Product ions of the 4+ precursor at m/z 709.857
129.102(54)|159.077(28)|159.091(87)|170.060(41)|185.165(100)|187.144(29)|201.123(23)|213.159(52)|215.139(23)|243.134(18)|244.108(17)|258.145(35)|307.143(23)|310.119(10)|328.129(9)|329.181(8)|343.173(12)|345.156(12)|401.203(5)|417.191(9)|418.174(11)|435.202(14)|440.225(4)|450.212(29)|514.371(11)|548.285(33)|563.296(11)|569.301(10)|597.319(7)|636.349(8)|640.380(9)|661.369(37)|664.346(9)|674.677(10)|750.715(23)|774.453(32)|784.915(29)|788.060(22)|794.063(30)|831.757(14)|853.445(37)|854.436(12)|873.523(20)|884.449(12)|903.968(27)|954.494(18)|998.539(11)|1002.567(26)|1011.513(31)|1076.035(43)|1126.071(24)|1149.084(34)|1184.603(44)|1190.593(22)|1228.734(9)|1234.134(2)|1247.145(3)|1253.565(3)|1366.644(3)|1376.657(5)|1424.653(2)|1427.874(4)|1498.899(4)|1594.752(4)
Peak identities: {"y4+": 514.371, "y10++": 640.380, "y12++": 784.915, "y13++": 853.445, "y13+++": 569.301, "y14++": 903.968, "y15++": 954.494, "y16++": 1011.513, "y16+++": 674.677, "y17++": 1076.035, "y18+++": 750.715, "b2+": 244.108, "b3+": 345.156, "b4-H2O+": 440.225, "internal-GTIE": 401.203, "internal-YLRD": 548.285, "Imm-W": 159.091}
ID: WGTIEVENTTHC[+57.0215]EFAYLRDLLIR
ID confidence: firm, 99%
Could also be: none in contention
Formula: C127H194N34O38S
Share of listed intensity explained: 30%
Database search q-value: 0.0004
Stretches of unproven order: W1-G2, I4-E5, C12-E13, F14-D19, L20-R23

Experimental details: Source species: Homo sapiens. Proteins were proteolysed with trypsin. Fragmentation was done with HCD.